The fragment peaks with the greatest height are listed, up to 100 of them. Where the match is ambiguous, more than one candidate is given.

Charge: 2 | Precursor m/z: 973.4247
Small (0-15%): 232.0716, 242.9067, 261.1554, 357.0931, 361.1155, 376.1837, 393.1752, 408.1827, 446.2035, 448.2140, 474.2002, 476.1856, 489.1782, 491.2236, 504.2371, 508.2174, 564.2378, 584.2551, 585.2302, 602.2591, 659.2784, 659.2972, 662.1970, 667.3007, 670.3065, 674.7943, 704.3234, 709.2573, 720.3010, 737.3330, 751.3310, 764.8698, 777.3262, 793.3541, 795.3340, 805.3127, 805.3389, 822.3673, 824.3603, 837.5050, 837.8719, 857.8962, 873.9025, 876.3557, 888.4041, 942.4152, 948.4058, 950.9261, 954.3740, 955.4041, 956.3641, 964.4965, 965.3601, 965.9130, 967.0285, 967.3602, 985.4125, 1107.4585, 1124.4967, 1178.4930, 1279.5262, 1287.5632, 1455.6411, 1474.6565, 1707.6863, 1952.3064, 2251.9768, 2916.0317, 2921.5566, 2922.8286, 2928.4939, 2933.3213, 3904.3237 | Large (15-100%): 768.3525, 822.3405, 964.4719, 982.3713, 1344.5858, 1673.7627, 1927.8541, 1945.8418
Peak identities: 261.1554 (y2) | 376.1837 (y3) | 504.2371 (y4) | 667.3007 (y5) | 768.3525 (y6) | 964.4719 (y8) | 1124.4967 (y9) | 1287.5632 (y10) | 1344.5858 (y11) | 857.8962 (y14(2+)) | 232.0716 (b2) | 361.1155 (b3) | 474.2002 (b4) | 602.2591 (b5) | 659.2784 (b6) | 822.3405 (b7) | 982.3713 (b8) | 1178.4930 (b10) | 1279.5262 (b11) | 751.3310 (y6-NH3) | 1107.4585 (y9-NH3) | 584.2551 (b5-H2O) | 585.2302 (b5-NH3) | 805.3127 (b7-NH3) | 446.2035 (a4) | 954.3740 (a8) | 1945.8418 (p) | 393.1752 (TYQ internal) | 704.3234 (PVTYQD internal)
Proposed sequence: C[+57.0215]AELQGYC[+57.0215]PVTYQDGK[+57.0215]
Chance of being right: 0.30
Alternative assignments: C[+57.0215]AELQGYC[+57.0215]PVTYQD[+57.0215]GK (0.25)
Localization is not certain.

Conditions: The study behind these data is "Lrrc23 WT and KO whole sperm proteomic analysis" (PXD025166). Organism: Mus musculus. Recorded for this sample: material: sperm; genotype: wild type; extract: urea lysate, trypsin digest. Proteins were cut into peptides with trypsin. These spectra were measured on timsTOF Pro.